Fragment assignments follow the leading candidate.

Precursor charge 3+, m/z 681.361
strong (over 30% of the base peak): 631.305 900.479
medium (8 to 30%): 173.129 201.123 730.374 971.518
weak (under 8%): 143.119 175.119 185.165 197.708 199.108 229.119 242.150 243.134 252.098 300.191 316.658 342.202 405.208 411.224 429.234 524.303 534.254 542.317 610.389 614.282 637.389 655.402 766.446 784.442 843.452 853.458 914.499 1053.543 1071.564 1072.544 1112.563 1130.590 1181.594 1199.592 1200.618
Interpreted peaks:
y5 631.305
y8 900.479
y6 730.374
a2 173.129
b2 201.123
y9 971.518
y7 843.452
y1 175.119
y3 405.208
b5 542.317
y5-NH3 614.282
b4 429.234
y4 534.254
b10-H2O 1053.543
b3 300.191
int(LVE) 342.202
int(VE) 229.119
b5-H2O 524.303
int(EL) 243.134
b12-H2O 1181.594
b7 784.442
b6 655.402
int(AGI) 242.150
b4-H2O 411.224
b6-H2O 637.389
b10 1071.564
y11-NH3 1112.563
Best candidate: SLVELLEEGTAGIVPETER (prob. 0.99)
Formula: C88H148N22O33 | Theoretical neutral mass: 2041.0579 Da | Intensity explained: 94% | Bonds covered: 14 of 18 | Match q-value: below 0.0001 | Taxon: Sordaria macrospora | Measured neutral mass: 2041.061 Da | Order not fixed by the main ion series: S1-L2, E8-T10, T17-E18

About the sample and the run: Taxon: Sordaria macrospora. The digesting enzyme was trypsin.